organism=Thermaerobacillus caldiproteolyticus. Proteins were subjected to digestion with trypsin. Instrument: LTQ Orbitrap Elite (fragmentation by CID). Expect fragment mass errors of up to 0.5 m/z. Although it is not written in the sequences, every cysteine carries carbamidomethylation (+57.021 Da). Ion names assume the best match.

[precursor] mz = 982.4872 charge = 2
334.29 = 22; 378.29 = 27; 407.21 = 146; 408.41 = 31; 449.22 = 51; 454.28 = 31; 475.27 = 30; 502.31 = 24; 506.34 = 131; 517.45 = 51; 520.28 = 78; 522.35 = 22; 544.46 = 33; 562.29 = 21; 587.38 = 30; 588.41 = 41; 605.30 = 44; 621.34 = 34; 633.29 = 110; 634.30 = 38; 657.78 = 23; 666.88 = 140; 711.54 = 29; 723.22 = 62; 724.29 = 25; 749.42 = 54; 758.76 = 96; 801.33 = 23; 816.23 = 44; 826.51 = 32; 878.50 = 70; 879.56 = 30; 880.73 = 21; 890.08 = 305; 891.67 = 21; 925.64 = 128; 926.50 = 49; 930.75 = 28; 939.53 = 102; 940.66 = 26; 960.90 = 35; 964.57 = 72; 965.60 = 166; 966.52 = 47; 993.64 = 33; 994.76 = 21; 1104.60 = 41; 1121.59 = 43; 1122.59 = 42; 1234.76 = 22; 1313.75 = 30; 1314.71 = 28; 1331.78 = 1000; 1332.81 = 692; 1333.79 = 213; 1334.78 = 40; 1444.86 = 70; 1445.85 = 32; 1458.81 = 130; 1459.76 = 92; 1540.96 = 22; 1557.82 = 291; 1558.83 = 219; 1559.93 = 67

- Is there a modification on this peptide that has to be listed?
  None to report.

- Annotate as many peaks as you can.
  407.21 is y3 +PYK, 506.34 is y4 +V, 621.34 is y5 +D, 749.42 is y6 +K, 878.50 is y7 +E, 993.64 is y8 +D, 1121.59 is y9 +Q, 1234.76 is y10 +I, 1331.78 is y11 +P, 1444.86 is y12 +L, 758.76 is y13 2+ +A, 334.29 is b3 +ADF, 449.22 is b4 +D, 520.28 is b5 +A, 633.29 is b6 +L, 1458.81 is b13, 1557.82 is b14 +V, 1104.60 is y9-NH3, 1313.75 is y11-H2O, 502.31 is b5-H2O, 605.30 is a6, 634.30 is b6 isotope, 879.56 is y7 isotope, 994.76 is y8 isotope, 1332.81 is y11 isotope, 1445.85 is y12 isotope, 1459.76 is b13 isotope, 1558.83 is b14 isotope

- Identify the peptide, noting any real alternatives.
  ADFDALPIQDEKDVPYK, probability 0.99

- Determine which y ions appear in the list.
  y3, y4, y5, y6, y7, y8, y9, y10, y11, y12 and y13.